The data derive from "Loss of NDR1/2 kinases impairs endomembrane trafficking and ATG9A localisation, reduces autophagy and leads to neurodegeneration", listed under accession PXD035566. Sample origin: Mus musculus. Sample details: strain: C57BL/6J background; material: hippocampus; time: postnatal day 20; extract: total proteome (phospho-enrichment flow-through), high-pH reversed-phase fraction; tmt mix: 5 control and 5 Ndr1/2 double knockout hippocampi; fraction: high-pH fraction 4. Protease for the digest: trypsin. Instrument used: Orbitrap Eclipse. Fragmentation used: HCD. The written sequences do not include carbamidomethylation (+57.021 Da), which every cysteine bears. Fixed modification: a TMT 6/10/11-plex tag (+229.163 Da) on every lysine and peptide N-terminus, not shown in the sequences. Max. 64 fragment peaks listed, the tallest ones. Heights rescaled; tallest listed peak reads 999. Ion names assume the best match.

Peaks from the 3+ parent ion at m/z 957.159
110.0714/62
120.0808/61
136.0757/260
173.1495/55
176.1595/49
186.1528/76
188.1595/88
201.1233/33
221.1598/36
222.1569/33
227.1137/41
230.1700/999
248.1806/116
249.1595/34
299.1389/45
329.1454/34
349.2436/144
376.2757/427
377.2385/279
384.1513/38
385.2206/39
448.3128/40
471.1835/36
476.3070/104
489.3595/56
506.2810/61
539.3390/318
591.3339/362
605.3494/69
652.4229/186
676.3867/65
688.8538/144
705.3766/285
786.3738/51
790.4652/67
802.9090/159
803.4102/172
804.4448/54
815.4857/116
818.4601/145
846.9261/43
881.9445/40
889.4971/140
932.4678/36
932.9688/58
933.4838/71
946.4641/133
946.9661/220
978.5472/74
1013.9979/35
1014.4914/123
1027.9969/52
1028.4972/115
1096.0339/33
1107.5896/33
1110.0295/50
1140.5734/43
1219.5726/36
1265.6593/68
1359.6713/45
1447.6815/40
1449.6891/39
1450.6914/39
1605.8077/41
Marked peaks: 230.1700: cleaved tag | 376.2757: y1 | 591.3339: b3 | 539.3390: y2 | 705.3766: b4 | 377.2385: b1 | 136.0757: Y immonium | 946.9661: b15++ 13C | 652.4229: y3 | 803.4102: b12++ 13C | 802.9090: b12++ | 818.4601: b5 | 349.2436: a1 | 688.8538: b10++ | 889.4971: b6 | 946.4641: b15++ | 815.4857: y4 | 1028.4972: b16++ 13C | 476.3070: b2 | 978.5472: y5 | 1265.6593: y8 | 790.4652: a5 | 120.0808: F immonium | 1027.9969: b16++ | 1359.6713: b10-NH3 | 881.9445: b14++ | 448.3128: a2 | 329.1454: int(VDN) | 1107.5896: y6
Candidates, best first:
1) FVDNIASREDLDSAEYYLYK (99%)
Monoisotopic mass: 2868.4587 Da; Intensity explained: 74%; Protein: Small ribosomal subunit protein mS27 (Mrps27, Q8BK72); Measured neutral mass: 2868.455 Da; Order not fixed by the main ion series: S7-D10, L11-D12, S13-A14